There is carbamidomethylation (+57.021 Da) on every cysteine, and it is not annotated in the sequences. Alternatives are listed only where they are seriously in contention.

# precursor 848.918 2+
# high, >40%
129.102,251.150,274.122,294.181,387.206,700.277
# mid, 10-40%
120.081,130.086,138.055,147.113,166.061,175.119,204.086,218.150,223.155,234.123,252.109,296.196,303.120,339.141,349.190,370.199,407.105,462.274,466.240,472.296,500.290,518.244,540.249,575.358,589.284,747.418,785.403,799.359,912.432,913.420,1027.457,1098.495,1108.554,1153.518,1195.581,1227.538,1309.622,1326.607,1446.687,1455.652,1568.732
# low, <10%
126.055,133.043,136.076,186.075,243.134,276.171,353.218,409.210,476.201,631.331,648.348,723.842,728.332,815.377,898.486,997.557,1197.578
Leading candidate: LHHNSPVLVCMDFK - 0.99
Elemental formula: C75H117N21O20S2
Intensity explained: 42%
Bonds covered: 11 of 13
Neutral mass: 1695.821 Da
Residues whose order the peaks leave open: L1-H2, P6-V7
Fragment annotation: immonium F = 120.081 | y1-H2O = 129.102 | y1-NH3 = 130.086 | immonium C(cam) = 133.043 | y1 = 147.113 | a2 = 223.155 | b2 = 251.150 | y2-H2O = 276.171 | y2 = 294.181 | HNS internal = 339.141 | b3-H2O = 370.199 | CMD internal = 407.105 | y3 = 409.210 | HHNS internal = 476.201 | y4 = 540.249 | b5 = 589.284 | y5 = 700.277 | y12++ = 723.842 | b7 = 785.403 | b8 = 898.486 | y7 = 912.432 | b9 = 997.557 | y9 = 1108.554 | y10 = 1195.581 | y11 = 1309.622 | y12 = 1446.687

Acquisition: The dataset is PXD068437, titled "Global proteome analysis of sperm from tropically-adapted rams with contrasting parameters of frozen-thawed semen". The sample was sourced from Ovis aries. Label-free shotgun proteomics of sperm from tropically adapted hair rams classified as high or low semen freezability based on the loss of post-thaw motility. Each ram contributed two pooled sperm samples, from odd- and even-numbered collection days, each run in technical duplicate. The aim was to find proteins linked to sperm cryotolerance. Sample details: strain: hair sheep. For digestion, trypsin was used. Mass spectrometer: Q Exactive Plus.